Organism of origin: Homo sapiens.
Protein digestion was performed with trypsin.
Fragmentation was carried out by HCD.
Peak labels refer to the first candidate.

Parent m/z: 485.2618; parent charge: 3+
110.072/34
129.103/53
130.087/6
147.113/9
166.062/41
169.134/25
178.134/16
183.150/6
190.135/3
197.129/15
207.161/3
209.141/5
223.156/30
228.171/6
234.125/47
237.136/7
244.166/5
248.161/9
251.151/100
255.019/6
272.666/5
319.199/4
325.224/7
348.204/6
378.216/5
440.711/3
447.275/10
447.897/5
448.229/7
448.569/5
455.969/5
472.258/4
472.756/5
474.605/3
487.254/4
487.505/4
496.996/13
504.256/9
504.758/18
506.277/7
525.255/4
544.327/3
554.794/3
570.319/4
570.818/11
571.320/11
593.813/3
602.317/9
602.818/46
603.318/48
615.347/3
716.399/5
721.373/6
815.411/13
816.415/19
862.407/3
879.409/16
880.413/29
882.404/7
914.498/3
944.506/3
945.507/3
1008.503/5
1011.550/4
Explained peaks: 110.072 is imm(H); 129.103 is y(1)-H2O; 130.087 is y(1)-NH3; 147.113 is y(1); 223.156 is a(2); 248.161 is y(2); 251.151 is b(2); 319.199 is y(3); 325.224 is internal PVK; 348.204 is b(3); 447.275 is b(4); 448.229 is y(4)-H2O; 472.258 is y(9)-CH4SO^2+; 504.256 is y(9)^2+; 570.319 is y(11)-CH4SO^2+; 602.317 is y(11)^2+; 815.411 is y(8)-CH4SO; 879.409 is y(8)
Leading candidate: LHPVKPMNAM(ox)ATK (low); alternatively LHPVKPM(ox)NAMATK (low)
From protein: Rab11 family-interacting protein 1 (RAB11FIP1, Q6WKZ4); Position in protein: 1176-1188